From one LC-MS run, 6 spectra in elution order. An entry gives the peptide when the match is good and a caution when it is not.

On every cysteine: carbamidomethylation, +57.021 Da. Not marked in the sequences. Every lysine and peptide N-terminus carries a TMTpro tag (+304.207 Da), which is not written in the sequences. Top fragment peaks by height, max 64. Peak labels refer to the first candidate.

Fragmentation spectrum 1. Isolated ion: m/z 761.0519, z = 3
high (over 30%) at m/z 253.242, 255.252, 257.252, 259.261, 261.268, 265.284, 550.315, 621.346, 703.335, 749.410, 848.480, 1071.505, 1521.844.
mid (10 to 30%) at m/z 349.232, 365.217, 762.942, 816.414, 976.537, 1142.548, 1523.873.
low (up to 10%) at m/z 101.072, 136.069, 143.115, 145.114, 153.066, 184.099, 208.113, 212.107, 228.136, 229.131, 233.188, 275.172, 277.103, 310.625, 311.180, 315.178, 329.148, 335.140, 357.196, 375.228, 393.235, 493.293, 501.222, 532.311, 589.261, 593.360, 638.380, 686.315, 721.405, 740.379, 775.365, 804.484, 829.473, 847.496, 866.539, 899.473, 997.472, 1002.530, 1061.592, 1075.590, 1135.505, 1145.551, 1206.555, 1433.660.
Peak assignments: imm Q at 101.072, int. VAG at 228.136, b2 at 493.293, b3-H2O at 532.311, b3 at 550.315, y5-NH3 at 589.261, a4 at 593.360, b4 at 621.346, y6-NH3 at 686.315, y6 at 703.335, b5 at 749.410, y7 at 816.414, b6 at 848.480, b7 at 976.537, y10-CH4SO at 1071.505, b8 at 1075.590, y10 at 1135.505, y11-CH4SO at 1142.548, y11 at 1206.555, y13 at 1433.660
Best hit: STGAQVQVAGDM(+15.99)LPNSTER, 0.99
Calculated monoisotopic mass: 2280.1341 Da
Termini: one end was not made by the enzyme

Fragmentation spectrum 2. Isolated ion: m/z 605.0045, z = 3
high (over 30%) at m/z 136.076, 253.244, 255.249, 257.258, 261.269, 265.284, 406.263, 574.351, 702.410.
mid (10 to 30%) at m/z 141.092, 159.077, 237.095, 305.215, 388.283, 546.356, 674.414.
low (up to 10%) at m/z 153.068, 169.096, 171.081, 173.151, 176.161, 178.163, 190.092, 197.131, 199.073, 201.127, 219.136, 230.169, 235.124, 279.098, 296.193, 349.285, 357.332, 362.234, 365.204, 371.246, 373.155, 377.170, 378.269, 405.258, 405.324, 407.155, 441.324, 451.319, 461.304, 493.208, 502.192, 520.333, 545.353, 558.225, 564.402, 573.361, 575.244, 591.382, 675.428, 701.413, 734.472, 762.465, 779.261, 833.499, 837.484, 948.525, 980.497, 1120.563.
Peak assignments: imm Y at 136.076, intact tag at 305.215, a1 at 378.269, b1 at 406.263, int. QYD at 407.155, y1 at 451.319, a3 at 546.356, y2 at 564.402, b3 at 574.351, int. PAQYD at 575.244, a4 at 674.414, y3-H2O at 675.428, b4 at 702.410, y4 at 762.465, y5 at 833.499, y6 at 948.525, b6 at 980.497, b8 at 1120.563
Best hit: TPAQYDAS(-18.01)ELK, 0.55 / TPAQYDASE(-18.01)LK, 0.35
The site of the modification is ambiguous.

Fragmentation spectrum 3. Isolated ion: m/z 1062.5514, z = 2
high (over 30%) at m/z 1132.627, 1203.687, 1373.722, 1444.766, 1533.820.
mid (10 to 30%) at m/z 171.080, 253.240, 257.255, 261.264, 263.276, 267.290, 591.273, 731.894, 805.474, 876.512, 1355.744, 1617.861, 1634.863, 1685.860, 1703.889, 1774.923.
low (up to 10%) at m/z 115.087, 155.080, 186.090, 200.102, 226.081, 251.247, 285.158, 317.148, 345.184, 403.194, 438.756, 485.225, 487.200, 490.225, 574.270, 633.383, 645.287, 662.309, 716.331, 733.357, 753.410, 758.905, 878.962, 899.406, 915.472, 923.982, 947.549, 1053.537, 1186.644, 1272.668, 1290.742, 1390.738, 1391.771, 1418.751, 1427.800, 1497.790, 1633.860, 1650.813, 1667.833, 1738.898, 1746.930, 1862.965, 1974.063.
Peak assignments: int. AQ at 200.102, y4 at 403.194, y5 at 490.225, y6 at 591.273, b3 at 633.383, y7-NH3 at 645.287, y7 at 662.309, b5 at 805.474, b6 at 876.512, b7 at 947.549, p-H2O++ at 1053.537, b9 at 1132.627, b10-NH3 at 1186.644, b12-H2O at 1373.722, b13-H2O at 1444.766, b14 at 1533.820, b15 at 1634.863, b16-H2O at 1703.889, b17-H2O at 1774.923
Best hit: TVQTAAANAASTAATSAAQN, 0.99
Calculated monoisotopic mass: 2123.0779 Da
Termini: one end was not made by the enzyme

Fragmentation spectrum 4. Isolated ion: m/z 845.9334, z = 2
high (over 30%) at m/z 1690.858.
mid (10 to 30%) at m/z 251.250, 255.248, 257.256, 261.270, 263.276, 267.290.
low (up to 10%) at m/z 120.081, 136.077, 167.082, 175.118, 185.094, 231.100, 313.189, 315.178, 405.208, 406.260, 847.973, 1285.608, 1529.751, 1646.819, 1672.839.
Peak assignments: imm F at 120.081, imm Y at 136.077, y1 at 175.118, y3 at 405.208, b1 at 406.260, y11 at 1285.608, p at 1690.858
Best hit: TPSYVAFTDTER, 0.80 / other, 0.20

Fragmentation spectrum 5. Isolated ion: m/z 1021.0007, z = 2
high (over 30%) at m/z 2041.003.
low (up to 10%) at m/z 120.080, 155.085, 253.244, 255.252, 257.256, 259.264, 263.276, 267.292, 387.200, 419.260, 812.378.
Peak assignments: imm F at 120.080, y3 at 387.200, b1 at 419.260, p at 2041.003
Best hit: NPPGFAFVEFEDPRD, 0.60 / other, 0.40

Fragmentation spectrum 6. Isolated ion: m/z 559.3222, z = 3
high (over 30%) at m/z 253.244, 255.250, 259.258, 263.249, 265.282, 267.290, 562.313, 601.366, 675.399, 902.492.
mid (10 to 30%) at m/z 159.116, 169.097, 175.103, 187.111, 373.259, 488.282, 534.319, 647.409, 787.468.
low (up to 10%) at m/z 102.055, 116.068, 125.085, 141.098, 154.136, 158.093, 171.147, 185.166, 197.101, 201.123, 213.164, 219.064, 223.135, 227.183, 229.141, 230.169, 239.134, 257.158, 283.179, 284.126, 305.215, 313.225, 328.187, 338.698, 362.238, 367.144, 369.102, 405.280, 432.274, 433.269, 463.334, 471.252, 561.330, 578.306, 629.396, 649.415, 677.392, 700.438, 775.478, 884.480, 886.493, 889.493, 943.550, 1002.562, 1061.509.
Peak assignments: imm E at 102.055, y1-NH3 at 158.093, y2-NH3 at 257.158, intact tag at 305.215, int. LVD at 328.187, b1 at 362.238, y3 at 373.259, a2 at 405.280, b2 at 433.269, y4-NH3 at 471.252, y4 at 488.282, a3 at 534.319, b3 at 562.313, y5 at 601.366, b4 at 675.399, y6 at 700.438, y7 at 787.468, y8-H2O at 884.480, b6 at 889.493, y8 at 902.492
Best hit: GAELVDSVLDVVR, 0.99
Calculated monoisotopic mass: 1674.9477 Da
Termini: one end was not made by the enzyme

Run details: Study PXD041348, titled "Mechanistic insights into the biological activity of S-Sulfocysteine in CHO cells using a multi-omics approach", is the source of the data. Sample: Cricetulus griseus. Sample details: run type: fraction series; strain: CHO-K1 GS; material: cells; extract: tryptic peptides, high pH reversed-phase fraction; fraction: fraction 2. Peptides were generated by digestion with trypsin. For these measurements the instrument was timsTOF Pro.